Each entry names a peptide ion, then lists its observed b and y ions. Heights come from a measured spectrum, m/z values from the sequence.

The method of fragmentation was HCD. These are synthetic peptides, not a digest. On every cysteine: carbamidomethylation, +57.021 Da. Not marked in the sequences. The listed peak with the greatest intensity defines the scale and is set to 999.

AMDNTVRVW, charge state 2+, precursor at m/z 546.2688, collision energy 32
203.085		160 = b2
205.097		130 = y1
304.166		60 = y2
318.112		60 = b3
394.690		10 = b7++
460.267		170 = y3
533.202		10 = b5
559.335		240 = y4
660.383		210 = y5
774.426		400 = y6
788.372		110 = b7
887.440		60 = b8
889.453		999 = y7
1020.493		40 = y8

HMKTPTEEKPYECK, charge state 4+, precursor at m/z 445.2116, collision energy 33
147.113		210 = y1
199.104		170 = b3++
249.628		260 = b4++
269.107		809 = b2
298.155		100 = b5++
307.143		689 = y2
348.655		509 = y5++
393.866		30 = b10+++
395.182		40 = y9+++
397.202		330 = b3
412.702		70 = y6++
413.200		90 = b7++
427.532		410 = y10+++
436.186		230 = y3
448.220		30 = b11+++
461.215		20 = y11+++
477.223		80 = y7++
477.721		100 = b8++
491.234		20 = b12+++
498.249		150 = b4
541.745		150 = y8++
544.578		80 = b13+++
547.593		20 = y13+++
592.269		470 = y9++
599.249		380 = y4
640.795		370 = y10++
671.827		30 = b11++
691.319		80 = y11++
696.302		999 = y5
736.348		20 = b12++
755.366		10 = y12++
824.397		130 = y6
825.392		60 = b7
953.440		120 = y7
954.435		80 = b8
1082.482		60 = y8
1183.530		50 = y9

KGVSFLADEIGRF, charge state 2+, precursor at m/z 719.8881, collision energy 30
166.086		90 = y1
186.124		140 = b2
285.192		390 = b3
322.187		30 = y2
372.224		150 = b4
379.209		220 = y3
492.293		240 = y4
519.293		240 = b5
621.336		509 = y5
632.377		280 = b6
637.349		250 = b12++
703.414		160 = b7
736.362		430 = y6
807.400		999 = y7
818.441		260 = b8
920.484		709 = y8
947.483		140 = b9
1060.567		50 = b10
1067.552		440 = y9
1154.584		809 = y10
1253.652		200 = y11
1310.674		719 = y12

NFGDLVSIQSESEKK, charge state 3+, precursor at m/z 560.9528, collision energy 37
147.113		330 = y1
262.119		190 = b2
275.208		390 = y2
434.167		80 = b4
491.282		300 = y4
518.269		200 = y9++
620.325		180 = y5
707.357		759 = y6
835.416		539 = y7
948.500		370 = y8
1035.532		999 = y9
1134.600		190 = y10

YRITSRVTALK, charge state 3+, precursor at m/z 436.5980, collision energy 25
147.113		247 = y1
260.197		25 = y2
389.222		25 = b6++
489.280		25 = b8++
494.811		25 = y9++
524.799		382 = b9++
531.350		12 = y5
581.341		999 = b10++

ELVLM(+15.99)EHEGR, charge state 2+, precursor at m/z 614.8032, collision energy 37
175.119		169 = y1
232.140		397 = y2
243.134		999 = b2
314.146		24 = y5++
342.202		205 = b3
361.183		229 = y3
387.664		180 = y6++
444.206		265 = y7++
493.740		60 = y8++
498.242		590 = y4
499.237		48 = b8++
627.284		590 = y5
774.320		337 = y6
887.404		373 = y7
986.472		156 = y8

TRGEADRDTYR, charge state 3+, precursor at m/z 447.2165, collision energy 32
158.092		150 = b3++
175.119		559 = y1
222.614		30 = b4++
258.156		110 = b2
338.182		110 = y2
355.683		709 = y5++
393.696		60 = b7++
413.196		60 = y6++
439.230		470 = y3
444.220		350 = b4
448.715		300 = y7++
451.210		380 = b8++
501.734		240 = b9++
513.236		60 = y8++
515.257		220 = b5
541.747		999 = y9++
554.257		340 = y4
583.265		190 = b10++
630.284		410 = b6

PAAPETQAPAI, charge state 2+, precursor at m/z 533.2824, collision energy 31
132.102		290 = y1
169.097		719 = b2
203.139		110 = y2
240.134		270 = b3
300.192		999 = y3
337.187		20 = b4
371.229		150 = y4
466.230		200 = b5
567.277		100 = b6
695.336		320 = b7
766.373		500 = b8
863.426		30 = b9
934.463		120 = b10

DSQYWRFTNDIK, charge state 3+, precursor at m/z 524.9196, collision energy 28
147.113		285 = y1
203.066		214 = b2
260.197		514 = y2
331.125		86 = b3
447.246		185 = y7++
489.267		57 = y4
492.222		29 = b7++
494.188		29 = b4
540.285		542 = y8++
621.817		999 = y9++
685.846		628 = y10++
729.362		143 = y11++
737.383		57 = y6
983.437		100 = b7

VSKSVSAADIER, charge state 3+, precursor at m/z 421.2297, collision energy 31
175.119		290 = y1
187.108		80 = b2
209.126		20 = y3++
304.162		320 = y2
315.203		30 = b3
402.235		90 = b4
417.246		719 = y3
501.303		20 = b5
532.273		999 = y4
538.291		30 = y10++
581.807		40 = y11++
588.335		60 = b6
603.310		619 = y5
659.372		110 = b7
674.347		240 = y6
761.379		240 = y7
845.436		30 = b9
860.447		90 = y8
947.479		260 = y9

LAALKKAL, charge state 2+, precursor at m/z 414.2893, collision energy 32
132.102		220 = y1
185.128		999 = b2
203.139		80 = y2
256.166		390 = b3
286.710		160 = y5++
313.223		140 = b6++
322.229		619 = y6++
331.234		679 = y3
348.742		50 = b7++
357.747		839 = y7++
369.250		40 = b4
459.329		659 = y4
497.345		20 = b5
572.413		350 = y5
625.440		110 = b6
643.450		709 = y6
696.477		120 = b7
714.487		619 = y7

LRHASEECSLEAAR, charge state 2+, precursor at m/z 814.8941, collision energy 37
175.119		599 = y1
270.192		450 = b2
317.193		500 = y3
535.738		200 = b9++
646.352		100 = y6
656.801		250 = b11++
680.302		450 = y12++
692.320		100 = b12++
694.363		150 = b6
806.383		999 = y7
823.406		150 = b7
935.425		200 = y8
1064.468		150 = y9
1070.468		100 = b9
1151.500		500 = y10
1222.537		450 = y11
1312.595		250 = b11
1359.596		500 = y12
1454.669		50 = b13

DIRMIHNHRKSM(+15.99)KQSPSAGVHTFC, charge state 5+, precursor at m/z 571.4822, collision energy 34
179.048		999 = y1
193.113		10 = b3++
229.118		20 = b2
294.153		50 = b7+++
326.117		50 = y2
383.705		50 = b6++
385.219		30 = b3
440.727		20 = b7++
509.256		20 = b8++
512.594		20 = b12+++
516.260		30 = b4
555.293		40 = b13+++
564.224		50 = y4
587.307		30 = b9++
597.979		50 = b14+++
626.989		90 = b15+++
629.344		70 = b5
659.340		10 = b16+++
688.351		30 = b17+++
720.313		50 = y6
731.037		60 = b19+++
764.060		90 = b20+++
766.403		20 = b6
768.388		20 = b12++
791.350		50 = y7
878.383		40 = y8